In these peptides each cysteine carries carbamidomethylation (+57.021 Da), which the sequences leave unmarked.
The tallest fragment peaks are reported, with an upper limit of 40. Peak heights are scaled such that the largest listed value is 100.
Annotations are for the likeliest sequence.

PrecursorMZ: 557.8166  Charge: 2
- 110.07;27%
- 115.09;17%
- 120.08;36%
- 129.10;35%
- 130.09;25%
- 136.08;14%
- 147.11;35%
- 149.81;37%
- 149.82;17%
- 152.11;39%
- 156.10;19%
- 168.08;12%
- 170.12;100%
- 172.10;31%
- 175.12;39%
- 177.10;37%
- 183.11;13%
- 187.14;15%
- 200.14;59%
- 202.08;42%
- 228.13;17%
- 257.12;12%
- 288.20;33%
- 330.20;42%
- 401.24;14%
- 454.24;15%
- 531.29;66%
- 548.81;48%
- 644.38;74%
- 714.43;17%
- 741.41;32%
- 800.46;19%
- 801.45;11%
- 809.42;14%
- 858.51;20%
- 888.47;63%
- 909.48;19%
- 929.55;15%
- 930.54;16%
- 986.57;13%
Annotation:
- y(1) +R, 175.12
- y(2) +I, 288.20
- y(4) +NE, 531.29
- y(5) +I, 644.38
- y(6) +K[hydroxyisobutyryl], 858.51
- y(7) +A, 929.55
- y(8) +G, 986.57
- b(3) +QGA, 257.12
- b(2)-H2O, 168.08
- b(4)-NH3, 454.24
- b(7)-H2O, 809.42
- precursor-H2O^2+, 548.81
Ranking:
#1 QGAK[hydroxyisobutyryl]INEIR	0.90
PTMs: hydroxyisobutyrylation on K4
Elemental formula: C47H83N15O16
Monoisotopic mass: 1113.6142 Da
Mass error: +4.0 ppm
Protein's organism: Mus musculus
Order not fixed by the main ion series: N6-E7

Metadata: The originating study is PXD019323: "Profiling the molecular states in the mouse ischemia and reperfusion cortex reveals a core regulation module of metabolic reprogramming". Taxonomy: Mus musculus. Proteins were cut into peptides with trypsin. Fragment spectra were generated by HCD and measured on Q Exactive Plus.